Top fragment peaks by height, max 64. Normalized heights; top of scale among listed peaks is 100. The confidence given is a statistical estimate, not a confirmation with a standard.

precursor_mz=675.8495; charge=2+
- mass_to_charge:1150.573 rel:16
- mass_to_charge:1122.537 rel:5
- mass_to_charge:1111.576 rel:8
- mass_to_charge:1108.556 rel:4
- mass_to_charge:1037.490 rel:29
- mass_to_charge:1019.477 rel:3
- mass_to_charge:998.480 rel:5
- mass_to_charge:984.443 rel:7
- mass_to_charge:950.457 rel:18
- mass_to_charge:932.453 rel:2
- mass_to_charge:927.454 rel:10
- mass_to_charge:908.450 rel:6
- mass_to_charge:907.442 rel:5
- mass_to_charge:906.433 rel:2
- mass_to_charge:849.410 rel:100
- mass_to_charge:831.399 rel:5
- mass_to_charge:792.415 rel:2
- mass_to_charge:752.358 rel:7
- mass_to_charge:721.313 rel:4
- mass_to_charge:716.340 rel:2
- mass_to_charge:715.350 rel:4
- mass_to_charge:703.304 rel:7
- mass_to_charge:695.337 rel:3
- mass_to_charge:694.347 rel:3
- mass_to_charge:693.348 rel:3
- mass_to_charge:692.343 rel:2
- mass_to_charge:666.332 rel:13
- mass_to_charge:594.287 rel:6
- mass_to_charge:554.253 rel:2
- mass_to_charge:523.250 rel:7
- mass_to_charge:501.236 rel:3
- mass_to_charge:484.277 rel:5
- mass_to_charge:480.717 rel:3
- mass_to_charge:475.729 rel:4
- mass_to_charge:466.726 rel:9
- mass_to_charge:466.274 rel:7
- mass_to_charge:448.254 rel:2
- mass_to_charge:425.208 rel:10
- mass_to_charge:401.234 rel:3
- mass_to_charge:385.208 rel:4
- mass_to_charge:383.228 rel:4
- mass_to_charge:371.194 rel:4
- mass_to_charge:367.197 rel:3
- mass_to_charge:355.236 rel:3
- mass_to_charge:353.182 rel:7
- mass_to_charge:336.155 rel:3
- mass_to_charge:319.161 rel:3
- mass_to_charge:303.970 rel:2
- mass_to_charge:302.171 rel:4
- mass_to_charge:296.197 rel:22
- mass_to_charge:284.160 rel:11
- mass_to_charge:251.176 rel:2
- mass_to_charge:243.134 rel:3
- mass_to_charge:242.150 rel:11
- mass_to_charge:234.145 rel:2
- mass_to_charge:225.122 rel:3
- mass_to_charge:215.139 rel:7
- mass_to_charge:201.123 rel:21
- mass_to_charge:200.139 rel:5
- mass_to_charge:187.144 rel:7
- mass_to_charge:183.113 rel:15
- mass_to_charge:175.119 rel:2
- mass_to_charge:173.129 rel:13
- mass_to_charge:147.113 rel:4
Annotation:
- y1, 147.11
- y3, 319.16
- y5, 523.25
- y6, 594.29
- y7, 695.34
- y8, 752.36
- y9, 849.41
- y9^2+, 425.21
- y10, 950.46
- y10^2+, 475.73
- y11, 1037.49
- y12, 1150.57
- b2, 201.12
- y9-H2O, 831.40
- y10-H2O, 932.45
- y10-H2O^2+, 466.73
- y11-H2O, 1019.48
- b2-H2O, 183.11
- b3-H2O, 296.20
- b4-H2O, 383.23
- b5-H2O, 484.28
- a2, 173.13
- internal TL-CO, 187.14
- internal TL, 215.14
- internal TLS-H2O, 284.16
- internal TLS, 302.17
Suggested sequence: VTLSTPGTAGFGDK (secure, 99%)
Elemental formula: C59H95N15O21
Monoisotopic mass: 1349.6827 Da
Error: +1.3 ppm
Cleavages seen: 10 of 13
Source protein: Nuclear pore complex protein Nup153 (NUP153, A0A3Q1MAS6)
Species: Bos taurus
Measured neutral mass: 1349.684 Da
Residues whose order the peaks leave open: V1-T2, G10-F11, G12-D13

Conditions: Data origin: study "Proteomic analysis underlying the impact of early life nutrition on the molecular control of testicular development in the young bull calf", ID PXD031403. This one is from Bos taurus. Sample conditions: material: testes parenchyma. Proteins were proteolysed with trypsin. Note that the data were acquired on Q Exactive with HCD fragmentation.